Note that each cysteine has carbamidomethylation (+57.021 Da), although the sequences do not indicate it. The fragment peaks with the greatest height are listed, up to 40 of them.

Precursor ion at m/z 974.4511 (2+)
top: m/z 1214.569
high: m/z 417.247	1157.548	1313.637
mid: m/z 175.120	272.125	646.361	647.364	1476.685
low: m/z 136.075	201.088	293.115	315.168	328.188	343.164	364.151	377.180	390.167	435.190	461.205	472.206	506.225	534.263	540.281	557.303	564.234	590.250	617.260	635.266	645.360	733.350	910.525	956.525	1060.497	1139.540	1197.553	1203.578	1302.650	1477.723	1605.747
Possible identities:
1. AEAAEYVGPPTELNESDR - 99%
PTMs: none
Chemical formula: C82H126N22O33
Mass error: +1.0 ppm
Matched intensity: 68%
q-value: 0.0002
Protein match: ADP-ribose pyrophosphatase (nudF1, A0ABY3YSX8)
Protein positions: 123-140
Species: Streptomyces rimosus
Observed mass: 1946.888 Da
Residues whose order the peaks leave open: A1-E2, P10-E12, L13-N14, S16-D17
Interpreted peaks:
ion	m/z
y1 +R	175.12
y3 +SD	377.18
y4 +E	506.23
y6 +LN	733.35
y9 +PTE	1060.50
y10 +P	1157.55
y11 +G	1214.57
y12 +V	1313.64
y14 +EY	1605.75
b2 +AE	201.09
b3 +A	272.13
b4 +A	343.16
b5 +E	472.21
b6 +Y	635.27
y10-H2O	1139.54
b6-H2O	617.26
b12-H2O	1197.55
a4	315.17
internal EY	293.12
internal AEY	364.15
internal AAEY	435.19
immonium Y	136.08

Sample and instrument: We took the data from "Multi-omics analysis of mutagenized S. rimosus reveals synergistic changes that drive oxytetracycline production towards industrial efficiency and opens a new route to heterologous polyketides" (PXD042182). Sample origin: Streptomyces rimosus subsp. rimosus. Conditions of this sample: material: cells. Proteins were digested with trypsin. Instrument of acquisition: Q Exactive HF. Where isotope peaks gave a fragment's charge, it was converted to its singly charged m/z.